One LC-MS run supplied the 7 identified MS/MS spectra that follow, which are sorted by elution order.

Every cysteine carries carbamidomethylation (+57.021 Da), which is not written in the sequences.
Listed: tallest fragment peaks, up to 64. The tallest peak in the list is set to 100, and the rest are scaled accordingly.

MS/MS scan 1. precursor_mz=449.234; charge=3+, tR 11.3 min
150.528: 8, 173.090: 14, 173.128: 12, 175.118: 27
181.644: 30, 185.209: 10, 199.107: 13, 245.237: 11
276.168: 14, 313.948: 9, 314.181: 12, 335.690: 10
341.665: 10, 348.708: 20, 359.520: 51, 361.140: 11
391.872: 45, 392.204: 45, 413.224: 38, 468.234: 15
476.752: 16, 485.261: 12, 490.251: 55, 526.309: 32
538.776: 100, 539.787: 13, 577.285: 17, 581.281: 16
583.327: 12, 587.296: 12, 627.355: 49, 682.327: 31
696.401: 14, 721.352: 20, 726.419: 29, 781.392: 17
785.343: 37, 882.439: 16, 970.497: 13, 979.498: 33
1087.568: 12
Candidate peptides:
1. TAPPPTVTGPHDR	confident, 99%
Annotated peaks: b2 at 173.09 | y1 at 175.12 | y6++ at 341.67 | y10+++ at 359.52 | y11+++ at 391.87 | y11+++ 13C at 392.20 | y9++ at 490.25 | y10++ at 538.78 | b12-H2O++ at 577.29 | y5 at 581.28 | y11++ at 587.30 | y6 at 682.33 | y7 at 781.39 | y8 at 882.44 | y9 at 979.50
Further peaks fit a co-eluting peptide: AGTM[Oxidation]NEVTLHTR (3+), giving y2 at 276.17 | y3 at 413.22 | y4 at 526.31 | y5 at 627.36 | y6 at 726.42

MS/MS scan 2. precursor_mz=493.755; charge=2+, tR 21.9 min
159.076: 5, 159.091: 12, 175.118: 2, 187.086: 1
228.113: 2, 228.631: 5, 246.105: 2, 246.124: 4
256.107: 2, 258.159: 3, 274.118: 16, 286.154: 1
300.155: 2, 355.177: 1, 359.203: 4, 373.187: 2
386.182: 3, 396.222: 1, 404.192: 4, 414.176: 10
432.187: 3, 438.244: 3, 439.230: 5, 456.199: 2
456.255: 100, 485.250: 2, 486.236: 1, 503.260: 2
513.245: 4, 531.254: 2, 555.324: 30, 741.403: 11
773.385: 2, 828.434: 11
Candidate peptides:
1. SASWVPPSR	confident, 99%
Annotated peaks: b2 at 159.08 | immonium W at 159.09 | y1 at 175.12 | y4++ at 228.63 | b3 at 246.11 | internal SW-CO at 246.12 | internal SW-H2O at 256.11 | internal WV-CO at 258.16 | internal SW at 274.12 | internal WV at 286.15 | internal SWV-H2O at 355.18 | y3 at 359.20 | internal SWV at 373.19 | a4 at 404.19 | b4-H2O at 414.18 | b4 at 432.19 | y4-H2O at 438.24 | y4-NH3 at 439.23 | y4 at 456.26 | a5 at 503.26 | b5-H2O at 513.25 | b5 at 531.25 | y5 at 555.32 | y6 at 741.40 | y7 at 828.43

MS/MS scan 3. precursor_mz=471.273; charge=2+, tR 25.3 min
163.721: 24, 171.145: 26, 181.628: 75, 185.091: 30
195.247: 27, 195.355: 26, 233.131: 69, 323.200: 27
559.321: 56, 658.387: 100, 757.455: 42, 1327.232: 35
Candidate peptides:
1. SPVVDGIVR	probable, 90%
Annotated peaks: b2 at 185.09 | y5 at 559.32 | y6 at 658.39 | y7 at 757.46

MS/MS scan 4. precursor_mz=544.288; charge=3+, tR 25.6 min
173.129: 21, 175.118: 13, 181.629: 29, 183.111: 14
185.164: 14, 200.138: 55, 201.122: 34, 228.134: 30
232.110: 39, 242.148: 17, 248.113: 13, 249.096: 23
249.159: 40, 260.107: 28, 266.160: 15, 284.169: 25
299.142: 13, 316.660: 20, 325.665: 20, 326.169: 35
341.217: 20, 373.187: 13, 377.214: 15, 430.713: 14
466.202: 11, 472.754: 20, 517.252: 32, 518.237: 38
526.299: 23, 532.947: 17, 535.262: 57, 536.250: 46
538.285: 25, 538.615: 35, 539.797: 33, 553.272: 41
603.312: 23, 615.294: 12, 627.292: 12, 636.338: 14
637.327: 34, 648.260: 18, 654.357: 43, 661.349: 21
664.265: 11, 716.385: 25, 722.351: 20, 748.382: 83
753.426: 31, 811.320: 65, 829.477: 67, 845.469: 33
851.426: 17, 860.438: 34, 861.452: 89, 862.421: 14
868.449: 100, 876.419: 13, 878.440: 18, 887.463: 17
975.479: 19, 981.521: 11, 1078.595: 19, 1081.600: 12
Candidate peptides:
1. QHSLSPLDVQEIHK	confident, 99%
Annotated peaks: b2-H2O at 248.11 | b2-NH3 at 249.10 | y2-H2O at 266.16 | y2 at 284.17 | b6-H2O++ at 316.66 | b6++ at 325.67 | internal PLD at 326.17 | y6++ at 377.21 | b8-H2O++ at 430.71 | y4 at 526.30 | b5-H2O at 535.26 | b5-NH3 at 536.25 | prec-H2O+++ at 538.29 | prec-NH3+++ at 538.62 | y9++ at 539.80 | b5 at 553.27 | y5-H2O at 636.34 | y5-NH3 at 637.33 | y5 at 654.36 | y6 at 753.43 | y7-NH3 at 851.43 | b8-H2O at 860.44 | y7 at 868.45 | b8 at 878.44 | y8 at 981.52 | y9 at 1078.60

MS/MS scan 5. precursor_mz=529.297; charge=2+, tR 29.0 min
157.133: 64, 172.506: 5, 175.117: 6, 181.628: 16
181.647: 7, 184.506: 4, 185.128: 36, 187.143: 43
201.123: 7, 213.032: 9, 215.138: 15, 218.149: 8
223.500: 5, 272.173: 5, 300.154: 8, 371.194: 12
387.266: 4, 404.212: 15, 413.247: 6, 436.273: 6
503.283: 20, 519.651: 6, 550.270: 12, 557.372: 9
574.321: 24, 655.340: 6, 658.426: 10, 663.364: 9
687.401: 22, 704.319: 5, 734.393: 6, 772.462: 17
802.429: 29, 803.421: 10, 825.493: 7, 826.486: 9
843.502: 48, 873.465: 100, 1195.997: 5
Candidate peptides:
1. AIADLAVGEAK	confident, 99%
Annotated peaks: a2 at 157.13 | b2 at 185.13 | y2-NH3 at 201.12 | y2 at 218.15 | internal IAD at 300.15 | b4 at 371.19 | y4 at 404.21 | y5 at 503.28 | y6 at 574.32 | y7 at 687.40 | y8 at 802.43 | y9 at 873.47

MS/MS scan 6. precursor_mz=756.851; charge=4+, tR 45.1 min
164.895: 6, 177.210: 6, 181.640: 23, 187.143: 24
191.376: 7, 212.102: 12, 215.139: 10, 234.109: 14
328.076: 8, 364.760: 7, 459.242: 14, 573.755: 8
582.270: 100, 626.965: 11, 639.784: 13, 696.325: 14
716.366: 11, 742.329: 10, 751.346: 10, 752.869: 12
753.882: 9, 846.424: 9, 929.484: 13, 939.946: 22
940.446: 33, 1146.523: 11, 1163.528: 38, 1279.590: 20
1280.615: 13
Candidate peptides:
1. TLSNPNDFQEPNYLLDPGNHPSDHFR	probable, 90%
Annotated peaks: a2 at 187.14 | internal NP at 212.10 | b2 at 215.14 | y3 at 459.24 | y10-NH3++ at 573.76 | y10++ at 582.27 | y16+++ at 626.97 | y11++ at 639.78 | y12++ at 696.33 | b7 at 742.33 | y13++ at 752.87 | y16++ at 939.95 | y16++ 13C at 940.45 | y10 at 1163.53

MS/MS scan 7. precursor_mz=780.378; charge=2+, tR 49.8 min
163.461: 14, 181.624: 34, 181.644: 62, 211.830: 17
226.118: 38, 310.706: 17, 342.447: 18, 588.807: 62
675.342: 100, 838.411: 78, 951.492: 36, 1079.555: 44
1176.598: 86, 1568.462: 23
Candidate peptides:
1. YGYPGAIYPWTSGK	probable, 90%
Annotated peaks: internal PGA at 226.12 | y11++ at 588.81 | y6 at 675.34 | y7 at 838.41 | y8 at 951.49 | y10 at 1079.56 | y11 at 1176.60

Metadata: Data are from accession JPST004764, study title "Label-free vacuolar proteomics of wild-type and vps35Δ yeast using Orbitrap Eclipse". Source organism: Saccharomyces cerevisiae. The study asks which proteins, especially retromer cargoes, accumulate in the vacuole when the retromer subunit Vps35 is missing. Vacuoles were isolated from wild-type and vps35 deletion budding yeast grown to stationary phase and compared by label-free proteomics. Sample details: strain: BY4741; material: isolated vacuoles; genotype: wild type; time: stationary phase. The digesting enzyme was trypsin. Mass spectrometer: Orbitrap Eclipse. Fragmentation method: HCD.